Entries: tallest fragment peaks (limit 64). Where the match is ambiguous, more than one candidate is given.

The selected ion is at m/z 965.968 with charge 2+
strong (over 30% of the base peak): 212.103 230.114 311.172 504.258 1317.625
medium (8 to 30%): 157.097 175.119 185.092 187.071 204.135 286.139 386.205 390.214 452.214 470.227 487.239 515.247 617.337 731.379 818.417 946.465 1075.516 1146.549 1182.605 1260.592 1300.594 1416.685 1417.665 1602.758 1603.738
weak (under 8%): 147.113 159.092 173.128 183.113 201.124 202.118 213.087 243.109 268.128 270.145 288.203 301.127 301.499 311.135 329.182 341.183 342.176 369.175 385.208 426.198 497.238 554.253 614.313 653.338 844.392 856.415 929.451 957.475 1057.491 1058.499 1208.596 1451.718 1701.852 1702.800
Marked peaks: y1 147.113; y2 204.135; y3 390.214; y4 504.258; y5 617.337; y6 731.379; y7 818.417; y8 946.465; y9 1075.516; y10 1146.549; y11 1260.592; y12 1317.625; y13 1416.685; y15 1602.758; b2 230.114; b3 329.182; b4 386.205; b5 515.247; b6 614.313; b9 856.415; y8-NH3 929.451; y9-NH3 1058.499; y12-NH3 1300.594; b2-H2O 212.103; b3-H2O 311.172; b5-H2O 497.238; a2 202.118; VG internal 157.097; TV-CO internal 173.128; TV-H2O internal 183.113; GE internal 187.071; TV internal 201.124; GNA internal 243.109; VGE-H2O internal 268.128; VGE internal 286.139; NW internal 301.127; NIN internal 342.176; VGEV internal 385.208; immonium W 159.092
Rank 1: (cam)-ATVGEVGNAEQSNINWGK
Probability: 0.70
Alternatives: none
Observed mass: 1929.921 Da

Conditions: The sample is from Streptomyces peucetius subsp. caesius. Biomass lysed in SDS buffer, chloroform-methanol precipitation, RapiGest, DTT/iodoacetamide, trypsin digestion, StageTip C18 desalting; nanoLC (HSS T3 C18) on Q Exactive HF, positive DDA, MaxQuant LFQ. The digest was prepared with trypsin. Acquired on Q Exactive HF with HCD.